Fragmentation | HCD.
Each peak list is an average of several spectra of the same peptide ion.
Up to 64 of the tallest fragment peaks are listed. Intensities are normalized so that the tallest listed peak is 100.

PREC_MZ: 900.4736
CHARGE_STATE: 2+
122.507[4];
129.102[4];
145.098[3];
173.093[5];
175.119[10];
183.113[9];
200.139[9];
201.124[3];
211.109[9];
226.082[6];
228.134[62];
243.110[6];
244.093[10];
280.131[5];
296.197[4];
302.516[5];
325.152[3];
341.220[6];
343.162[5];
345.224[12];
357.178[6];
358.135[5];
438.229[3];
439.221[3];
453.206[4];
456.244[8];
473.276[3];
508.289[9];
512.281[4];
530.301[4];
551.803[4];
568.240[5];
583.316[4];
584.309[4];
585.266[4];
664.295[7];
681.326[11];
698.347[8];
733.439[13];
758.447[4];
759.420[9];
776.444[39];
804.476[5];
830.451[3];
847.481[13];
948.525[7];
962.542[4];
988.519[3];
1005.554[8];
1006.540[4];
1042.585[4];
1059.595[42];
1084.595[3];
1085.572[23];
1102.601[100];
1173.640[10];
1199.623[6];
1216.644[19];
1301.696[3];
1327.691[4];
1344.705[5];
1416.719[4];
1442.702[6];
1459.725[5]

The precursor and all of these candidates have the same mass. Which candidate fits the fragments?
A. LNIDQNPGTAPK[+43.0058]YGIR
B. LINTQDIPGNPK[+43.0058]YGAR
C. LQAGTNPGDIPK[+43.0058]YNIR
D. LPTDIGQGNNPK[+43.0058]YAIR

A

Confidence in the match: 99%
Labelled peaks: 145.098 is int TA-CO, 173.093 is int TA, 175.119 is y1, 200.139 is a2, 211.109 is b2-NH3, 228.134 is b2, 243.110 is int QN, 244.093 is int DQ, 341.220 is b3, 343.162 is int NID, 345.224 is y3, 357.178 is int IDQ, 358.135 is int DQN, 438.229 is b4-H2O, 439.221 is b4-NH3, 456.244 is b4, 508.289 is y4, 551.803 is y10++, 584.309 is b5, 681.326 is b6-NH3, 698.347 is b6, 759.420 is y6-NH3, 776.444 is y6, 830.451 is y7-NH3, 847.481 is y7, 948.525 is y8, 988.519 is y9-NH3, 1005.554 is y9, 1006.540 is y9 isotope, 1084.595 is y10-H2O, 1085.572 is y10-NH3, 1102.601 is y10, 1199.623 is y11-NH3, 1216.644 is y11, 1327.691 is y12-NH3, 1344.705 is y12, 1442.702 is y13-NH3, 1459.725 is y13